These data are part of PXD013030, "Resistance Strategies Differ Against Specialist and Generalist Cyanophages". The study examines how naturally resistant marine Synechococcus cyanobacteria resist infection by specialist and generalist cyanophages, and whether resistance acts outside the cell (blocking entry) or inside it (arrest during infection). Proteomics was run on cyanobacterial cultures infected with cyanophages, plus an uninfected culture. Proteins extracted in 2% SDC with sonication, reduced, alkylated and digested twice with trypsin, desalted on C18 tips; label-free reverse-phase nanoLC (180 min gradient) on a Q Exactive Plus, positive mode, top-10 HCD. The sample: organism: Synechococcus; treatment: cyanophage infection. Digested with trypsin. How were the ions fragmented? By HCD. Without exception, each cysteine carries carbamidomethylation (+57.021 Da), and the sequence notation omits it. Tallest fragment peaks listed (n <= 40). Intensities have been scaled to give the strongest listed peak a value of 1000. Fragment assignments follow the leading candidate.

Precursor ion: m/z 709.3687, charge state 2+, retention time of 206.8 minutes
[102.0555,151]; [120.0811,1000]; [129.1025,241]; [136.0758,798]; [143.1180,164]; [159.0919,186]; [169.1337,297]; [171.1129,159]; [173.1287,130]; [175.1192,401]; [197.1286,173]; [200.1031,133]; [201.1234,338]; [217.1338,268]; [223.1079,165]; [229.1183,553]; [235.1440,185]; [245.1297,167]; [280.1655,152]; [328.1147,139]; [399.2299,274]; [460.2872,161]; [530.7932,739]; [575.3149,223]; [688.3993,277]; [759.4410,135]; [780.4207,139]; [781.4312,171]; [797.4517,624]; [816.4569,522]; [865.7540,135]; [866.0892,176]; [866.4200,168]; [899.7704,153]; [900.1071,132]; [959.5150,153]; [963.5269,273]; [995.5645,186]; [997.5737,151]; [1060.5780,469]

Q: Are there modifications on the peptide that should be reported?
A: No, there is none to report.

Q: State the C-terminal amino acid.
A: Residue: arginine (R).

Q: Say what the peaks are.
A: 175.12 = y(1) +R; 460.29 = y(4) +ALT; 575.31 = y(5) +D; 688.40 = y(6) +L; 759.44 = y(7) +A; 816.46 = y(8) +G; 963.53 = y(9) +F; 1060.58 = y(10) +P; 530.79 = y(10) 2+; 229.12 = b(2) +LD; 201.12 = a(2); 217.13 = internal PF-CO; 245.13 = internal PF; 102.06 = immonium E; 120.08 = immonium F

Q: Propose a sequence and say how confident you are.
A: LDEPFGALDALTR, 99%

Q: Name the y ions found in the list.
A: y1, y4, y5, y6, y7, y8, y9 and y10.

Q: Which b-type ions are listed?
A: b2.

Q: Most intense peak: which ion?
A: Peak m/z 120.0811 -> immonium F: the immonium ion of phenylalanine.

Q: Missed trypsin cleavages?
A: Missed cleavages: none.